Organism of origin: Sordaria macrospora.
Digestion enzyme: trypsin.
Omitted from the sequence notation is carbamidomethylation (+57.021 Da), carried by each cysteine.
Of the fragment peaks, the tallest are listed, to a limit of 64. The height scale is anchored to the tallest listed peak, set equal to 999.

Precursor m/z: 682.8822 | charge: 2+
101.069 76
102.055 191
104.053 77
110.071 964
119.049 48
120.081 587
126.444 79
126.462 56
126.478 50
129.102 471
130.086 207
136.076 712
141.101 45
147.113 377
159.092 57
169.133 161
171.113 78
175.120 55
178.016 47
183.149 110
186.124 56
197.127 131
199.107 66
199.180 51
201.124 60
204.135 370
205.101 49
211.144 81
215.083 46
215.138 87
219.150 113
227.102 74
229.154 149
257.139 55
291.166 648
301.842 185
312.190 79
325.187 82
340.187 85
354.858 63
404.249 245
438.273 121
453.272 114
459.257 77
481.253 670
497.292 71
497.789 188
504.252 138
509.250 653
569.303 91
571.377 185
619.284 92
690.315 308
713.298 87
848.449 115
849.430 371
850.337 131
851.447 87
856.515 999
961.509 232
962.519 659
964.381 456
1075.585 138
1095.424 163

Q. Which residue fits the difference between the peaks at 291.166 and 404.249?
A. The gap equals 113.083 and corresponds to leucine or isoleucine (L/I), which has a residue mass of 113.084.

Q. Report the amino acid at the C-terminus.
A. Lysine [K].

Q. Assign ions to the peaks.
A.
856.515 → y8
110.071 → immonium H
481.253 → a4
509.250 → b4
291.166 → y3
120.081 → immonium F
129.102 → y1-H2O
147.113 → y1
204.135 → y2
404.249 → y4
961.509 → b8
130.086 → y1-NH3
102.055 → immonium E
197.127 → a2
453.272 → internal PELL
340.187 → internal PEL
227.102 → internal PE
497.292 → y9++
199.107 → internal PE-CO
201.124 → internal IS
186.124 → y2-H2O

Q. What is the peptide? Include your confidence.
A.
  (pyro)-QLFHPELLISGK: 99%

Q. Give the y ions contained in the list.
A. y1, y2, y3, y4, y8 and y9.